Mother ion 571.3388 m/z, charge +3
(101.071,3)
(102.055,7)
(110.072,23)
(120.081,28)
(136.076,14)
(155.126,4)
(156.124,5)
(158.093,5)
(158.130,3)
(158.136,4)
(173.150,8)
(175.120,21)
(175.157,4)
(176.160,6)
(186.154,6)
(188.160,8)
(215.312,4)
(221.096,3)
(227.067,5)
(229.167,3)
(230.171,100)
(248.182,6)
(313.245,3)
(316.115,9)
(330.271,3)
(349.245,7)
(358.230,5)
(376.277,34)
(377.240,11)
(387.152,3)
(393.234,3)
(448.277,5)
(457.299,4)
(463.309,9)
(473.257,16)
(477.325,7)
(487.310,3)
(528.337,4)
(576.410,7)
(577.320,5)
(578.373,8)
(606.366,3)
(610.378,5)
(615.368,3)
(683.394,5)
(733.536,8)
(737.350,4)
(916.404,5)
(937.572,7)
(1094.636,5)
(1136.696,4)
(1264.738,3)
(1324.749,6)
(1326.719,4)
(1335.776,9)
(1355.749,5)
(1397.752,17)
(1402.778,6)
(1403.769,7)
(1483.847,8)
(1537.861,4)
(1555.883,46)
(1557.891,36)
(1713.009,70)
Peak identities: [(376.277, "y1 +K(+229.16)"), (733.536, "y2 +K(+229.16)"), (1264.738, "y6"), (1335.776, "y7 +A"), (377.240, "b1 +(+229.16)-F"), (448.277, "b2 +A"), (577.320, "b3 +E"), (737.350, "b4 +C(+57.02)"), (349.245, "a1"), (102.055, "immonium E"), (120.081, "immonium F"), (230.171, "whole tag")]
Sequences that fit:
#1 (+229.16)-FAEC(+57.02)LEK(+229.16)K(+229.16) - firm, 99%
Modified residues: a TMT 6/10/11-plex tag on the N-terminus, carbamidomethylation on C4, a TMT 6/10/11-plex tag on K7 and a TMT 6/10/11-plex tag on K8 | Theoretical neutral mass: 1710.9947 Da | Explained intensity: 32% | Backbone bonds with an ion: 6 of 7 | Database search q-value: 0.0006 | From protein: Serine/arginine repetitive matrix protein 1 (SRRM1, Q8IYB3) | Organism: Homo sapiens | Order not fixed by the main ion series: L5-E6

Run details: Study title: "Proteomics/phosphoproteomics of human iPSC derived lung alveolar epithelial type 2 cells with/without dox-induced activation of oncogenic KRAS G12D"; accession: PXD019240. The sample is from Homo sapiens. Recorded for this sample: strain: iPSC line with NKX2-1 GFP and SFTPC tdTomato reporters; material: iPSC-derived alveolar epithelial type 2 cells; genotype: doxycycline-inducible KRAS G12D in AAVS1; extract: whole proteome; tmt mix: doxycycline vs vehicle. Cleaved with trypsin. Spectra from Q Exactive HF-X. The peak lists were processed by MaxQuant, which moves fragments of known charge to their 1+ m/z.